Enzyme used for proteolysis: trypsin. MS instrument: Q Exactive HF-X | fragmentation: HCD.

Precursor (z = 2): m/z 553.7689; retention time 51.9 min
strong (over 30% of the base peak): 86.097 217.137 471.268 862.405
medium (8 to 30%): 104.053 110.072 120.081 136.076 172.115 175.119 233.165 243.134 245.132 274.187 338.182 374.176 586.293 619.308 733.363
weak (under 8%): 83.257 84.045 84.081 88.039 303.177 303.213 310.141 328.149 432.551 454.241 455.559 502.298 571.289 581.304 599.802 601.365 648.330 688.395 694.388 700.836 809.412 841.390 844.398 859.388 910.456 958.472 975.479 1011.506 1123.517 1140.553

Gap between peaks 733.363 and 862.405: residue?
A gap of 129.042 fits glutamate (E), residue mass 129.043.

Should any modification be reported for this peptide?
No reportable modification.

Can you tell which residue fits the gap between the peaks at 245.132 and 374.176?
A gap of 129.044 fits glutamate (E), residue mass 129.043.

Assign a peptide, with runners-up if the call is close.
MLEFDPAQR - 99%

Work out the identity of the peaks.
{"immonium E-H2O": 84.05, "immonium L/I": 86.10, "immonium D": 88.04, "immonium M": 104.05, "immonium F": 120.08, "y1": 175.12, "a2": 217.14, "int LE": 243.13, "b2": 245.13, "y2": 303.18, "b3": 374.18, "y4-NH3": 454.24, "y4": 471.27, "y5": 586.29, "y6": 733.36, "y7-H2O": 844.40, "y7": 862.41, "y8-NH3": 958.47, "y8": 975.48}
Likely co-fragmented peptide: IFYPETTDIYDRK (3+, m/z 554.28): y2 303.21, y4 581.30, y5 694.39, y6 809.41, y8 1011.51, y9 1140.55